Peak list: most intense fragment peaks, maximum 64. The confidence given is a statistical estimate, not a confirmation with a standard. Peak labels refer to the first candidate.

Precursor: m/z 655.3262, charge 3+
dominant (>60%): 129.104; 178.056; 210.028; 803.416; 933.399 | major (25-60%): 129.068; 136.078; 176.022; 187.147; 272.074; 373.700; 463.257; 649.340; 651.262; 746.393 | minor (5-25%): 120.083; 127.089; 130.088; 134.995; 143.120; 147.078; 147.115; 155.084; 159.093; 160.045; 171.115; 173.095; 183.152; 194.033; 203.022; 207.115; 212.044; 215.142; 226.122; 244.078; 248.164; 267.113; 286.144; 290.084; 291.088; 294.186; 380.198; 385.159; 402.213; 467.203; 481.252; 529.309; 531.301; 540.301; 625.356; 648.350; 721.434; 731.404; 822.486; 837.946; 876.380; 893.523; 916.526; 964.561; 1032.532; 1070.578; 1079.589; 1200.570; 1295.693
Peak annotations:
147.115 → y1
248.164 → y2
463.257 → y4
649.340 → y5
746.393 → y6
373.700 → y6^2+
803.416 → y7
402.213 → y7^2+
1070.578 → y10
1295.693 → y12
648.350 → y12^2+
837.946 → y15^2+
290.084 → b2
129.104 → y1-H2O
130.088 → y1-NH3
272.074 → b2-H2O
385.159 → b3-H2O
651.262 → b5-H2O
876.380 → b7-H2O
933.399 → b8-H2O
467.203 → b8-H2O^2+
1200.570 → b11-H2O
127.089 → int. GP-CO
143.120 → int. LG-CO
155.084 → int. GP
171.115 → int. LG
226.122 → int. PQ
267.113 → int. EH
380.198 → int. LEH
159.093 → W immonium
Proposed peptide: EC[Carbamidomethyl]LEHPQGPLGPWSQTK
Estimated confidence: good, 90%
Elemental formula: C86H130N24O27S
Monoisotopic mass: 1962.9258 Da
Precursor mass error: +15.8 ppm
Matched intensity: 54%
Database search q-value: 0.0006
Neutral mass: 1962.957 Da
Order not fixed by the main ion series: E1-C2, L3-H5, P6-Q7, G8-L10, S14-Q15

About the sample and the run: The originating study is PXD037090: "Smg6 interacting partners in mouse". In terms of species, the sample is from Mus musculus. Recorded for this sample: material: testis lysate; treatment: immunoprecipitation with anti-SMG7. Proteolysis: trypsin. Fragment spectra were generated by HCD and measured on LTQ Orbitrap Elite.